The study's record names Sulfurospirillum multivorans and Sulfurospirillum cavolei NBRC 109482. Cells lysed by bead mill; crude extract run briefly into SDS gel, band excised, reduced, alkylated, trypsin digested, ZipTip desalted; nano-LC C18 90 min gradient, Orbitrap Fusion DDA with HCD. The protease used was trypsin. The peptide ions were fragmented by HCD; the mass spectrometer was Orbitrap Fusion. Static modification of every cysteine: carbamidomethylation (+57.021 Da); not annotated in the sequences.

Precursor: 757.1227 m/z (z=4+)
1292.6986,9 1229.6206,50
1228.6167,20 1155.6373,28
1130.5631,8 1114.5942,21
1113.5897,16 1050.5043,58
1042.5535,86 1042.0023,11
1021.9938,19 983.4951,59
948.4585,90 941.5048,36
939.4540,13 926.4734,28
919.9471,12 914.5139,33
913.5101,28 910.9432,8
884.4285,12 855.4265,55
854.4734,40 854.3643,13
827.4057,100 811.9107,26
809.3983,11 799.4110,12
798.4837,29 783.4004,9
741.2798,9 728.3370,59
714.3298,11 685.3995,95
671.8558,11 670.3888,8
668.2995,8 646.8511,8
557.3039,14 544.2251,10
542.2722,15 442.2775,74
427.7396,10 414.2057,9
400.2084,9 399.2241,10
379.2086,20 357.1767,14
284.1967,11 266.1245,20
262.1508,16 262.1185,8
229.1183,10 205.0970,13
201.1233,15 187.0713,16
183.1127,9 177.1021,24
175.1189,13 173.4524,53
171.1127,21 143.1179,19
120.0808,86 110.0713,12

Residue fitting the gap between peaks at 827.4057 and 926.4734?
Peak-to-peak difference 99.0677; matches valine (V), residue mass 99.0684.

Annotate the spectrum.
{"175.1189": "y1", "442.2775": "y4", "557.3039": "y5", "670.3888": "y6", "854.4734": "y8", "427.7396": "y8^2+", "941.5048": "y9", "1042.5535": "y10", "1155.6373": "y11", "1292.6986": "y12", "646.8511": "y12^2+", "783.4004": "y15^2+", "811.9107": "y16^2+", "855.4265": "y17^2+", "919.9471": "y18^2+", "948.4585": "y19^2+", "1021.9938": "y20^2+", "1050.5043": "y21^2+", "266.1245": "b3", "379.2086": "b4", "542.2722": "b5", "728.3370": "b7", "827.4057": "b8", "414.2057": "b8^2+", "926.4734": "b9", "983.4951": "b10", "1130.5631": "b11", "910.9432": "y18-H2O^2+", "939.4540": "y19-H2O^2+", "809.3983": "b8-H2O", "799.4110": "a8", "177.1021": "int(GF-CO)", "183.1127": "int(SL-H2O)", "187.0713": "int(GE)", "201.1233": "int(SL)", "205.0970": "int(GF)", "229.1183": "int(EV)", "262.1185": "int(GFG)", "399.2241": "int(ITSP)", "110.0713": "imm(H)", "120.0808": "imm(F)"}

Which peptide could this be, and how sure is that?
{"GAHIYGEVVGFGESGDASHITSPSLDGPLR": "99%"}

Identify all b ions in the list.
b3, b4, b5, b7, b8, b9, b10 and b11.